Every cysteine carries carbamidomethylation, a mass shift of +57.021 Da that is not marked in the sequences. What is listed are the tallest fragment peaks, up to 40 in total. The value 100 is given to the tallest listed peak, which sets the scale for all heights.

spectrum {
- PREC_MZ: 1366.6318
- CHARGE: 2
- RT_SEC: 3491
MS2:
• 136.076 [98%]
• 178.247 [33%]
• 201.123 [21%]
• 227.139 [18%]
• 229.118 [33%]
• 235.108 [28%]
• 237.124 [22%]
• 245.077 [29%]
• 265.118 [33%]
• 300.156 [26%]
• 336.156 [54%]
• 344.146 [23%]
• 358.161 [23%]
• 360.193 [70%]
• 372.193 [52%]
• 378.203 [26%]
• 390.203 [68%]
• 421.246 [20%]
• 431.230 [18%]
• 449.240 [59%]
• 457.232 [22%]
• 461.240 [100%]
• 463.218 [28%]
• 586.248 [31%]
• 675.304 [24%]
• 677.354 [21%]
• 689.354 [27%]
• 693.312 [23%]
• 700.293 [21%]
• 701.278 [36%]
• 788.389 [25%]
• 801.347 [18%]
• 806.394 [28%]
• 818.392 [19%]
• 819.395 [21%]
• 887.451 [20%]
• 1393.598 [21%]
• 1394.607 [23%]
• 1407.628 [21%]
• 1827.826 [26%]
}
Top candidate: no confident match

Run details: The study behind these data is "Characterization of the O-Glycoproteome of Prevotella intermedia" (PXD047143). Species sampled: Prevotella intermedia ATCC 25611 = DSM 20706. Sample details: strain: ATCC 25611. The enzyme used for digestion was trypsin. Data were collected on Orbitrap Fusion Lumos.